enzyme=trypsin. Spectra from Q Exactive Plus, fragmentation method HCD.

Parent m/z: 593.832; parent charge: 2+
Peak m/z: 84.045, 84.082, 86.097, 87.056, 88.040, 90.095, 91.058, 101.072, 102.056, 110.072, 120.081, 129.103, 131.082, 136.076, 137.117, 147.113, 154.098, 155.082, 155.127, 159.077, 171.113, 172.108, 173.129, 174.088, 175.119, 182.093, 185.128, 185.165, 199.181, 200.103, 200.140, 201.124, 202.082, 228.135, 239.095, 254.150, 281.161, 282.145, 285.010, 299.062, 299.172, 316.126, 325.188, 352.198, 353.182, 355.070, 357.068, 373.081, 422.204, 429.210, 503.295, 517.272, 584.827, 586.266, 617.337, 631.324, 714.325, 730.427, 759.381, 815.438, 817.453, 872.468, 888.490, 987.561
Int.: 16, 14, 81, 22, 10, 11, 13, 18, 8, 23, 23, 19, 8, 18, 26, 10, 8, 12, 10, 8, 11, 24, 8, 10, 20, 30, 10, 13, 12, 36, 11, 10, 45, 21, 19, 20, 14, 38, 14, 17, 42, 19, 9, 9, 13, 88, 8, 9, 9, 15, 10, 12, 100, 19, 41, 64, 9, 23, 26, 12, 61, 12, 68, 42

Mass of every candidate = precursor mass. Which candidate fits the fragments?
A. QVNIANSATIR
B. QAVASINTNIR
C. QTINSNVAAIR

Option: B; peptide: QAVASINTNIR. Series b and y, matched ions: 2 for A, 9 for B and 2 for C.

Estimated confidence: secure
Peak assignments: 175.119 (y1) | 503.295 (y4) | 617.337 (y5) | 730.427 (y6) | 817.453 (y7) | 888.490 (y8) | 987.561 (y9) | 200.103 (b2) | 299.172 (b3) | 182.093 (b2-H2O) | 281.161 (b3-H2O) | 282.145 (b3-NH3) | 352.198 (b4-H2O) | 353.182 (b4-NH3) | 101.072 (a1) | 172.108 (a2) | 584.827 (parent-H2O++) | 131.082 (internal AS-CO) | 159.077 (internal AS) | 171.113 (internal AV) | 173.129 (internal SI-CO) | 200.140 (internal IN-CO) | 201.124 (internal SI) | 228.135 (internal IN) | 84.045 (immonium Q-NH3) | 86.097 (immonium L/I) | 87.056 (immonium N)